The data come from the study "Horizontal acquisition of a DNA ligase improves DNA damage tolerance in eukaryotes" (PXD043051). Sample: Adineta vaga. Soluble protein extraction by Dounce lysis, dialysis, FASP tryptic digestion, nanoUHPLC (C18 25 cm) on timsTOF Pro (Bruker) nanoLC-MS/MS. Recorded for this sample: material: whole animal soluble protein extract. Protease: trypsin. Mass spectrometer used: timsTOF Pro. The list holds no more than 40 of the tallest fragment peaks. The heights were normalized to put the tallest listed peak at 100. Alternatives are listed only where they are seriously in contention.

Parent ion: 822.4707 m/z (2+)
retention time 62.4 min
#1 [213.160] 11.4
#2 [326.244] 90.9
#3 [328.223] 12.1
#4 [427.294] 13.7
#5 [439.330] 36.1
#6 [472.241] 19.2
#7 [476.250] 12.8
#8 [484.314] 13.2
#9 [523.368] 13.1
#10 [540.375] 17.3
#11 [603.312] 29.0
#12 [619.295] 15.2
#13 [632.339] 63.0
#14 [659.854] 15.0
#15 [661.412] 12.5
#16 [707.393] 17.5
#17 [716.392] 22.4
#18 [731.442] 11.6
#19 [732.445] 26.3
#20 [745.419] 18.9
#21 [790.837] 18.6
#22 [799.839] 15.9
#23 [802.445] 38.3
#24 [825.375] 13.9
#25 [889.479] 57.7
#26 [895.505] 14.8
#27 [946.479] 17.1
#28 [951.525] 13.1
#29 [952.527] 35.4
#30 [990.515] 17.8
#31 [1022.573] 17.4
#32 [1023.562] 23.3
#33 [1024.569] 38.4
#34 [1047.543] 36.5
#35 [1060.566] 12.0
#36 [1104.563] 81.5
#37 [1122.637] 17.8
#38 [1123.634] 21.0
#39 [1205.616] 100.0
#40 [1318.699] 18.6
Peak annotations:
- b2, 213.16
- b3, 326.24
- internal-LIT, 328.22
- internal-VLIT, 427.29
- b4, 439.33
- y4, 476.25
- b5, 540.38
- y13²⁺, 603.31
- y6, 632.34
- y14²⁺, 659.85
- y15-H2O²⁺, 707.39
- y15²⁺, 716.39
- y7, 745.42
- y8, 802.45
- y9, 889.48
- y10, 990.52
- y11, 1047.54
- y12, 1104.56
- y13, 1205.62
- y14, 1318.70
First choice: LVLITGGTSGIGVETAR
Chance of being right: 99%
Formula: C71H126N20O24
Mass error: +0.9 ppm
Share of listed intensity explained: 66%
Backbone bonds with an ion: 11 of 16
Precursor neutral mass: 1642.927 Da
Residues the ladder does not order: L1-V2, G12-V13, E14-R17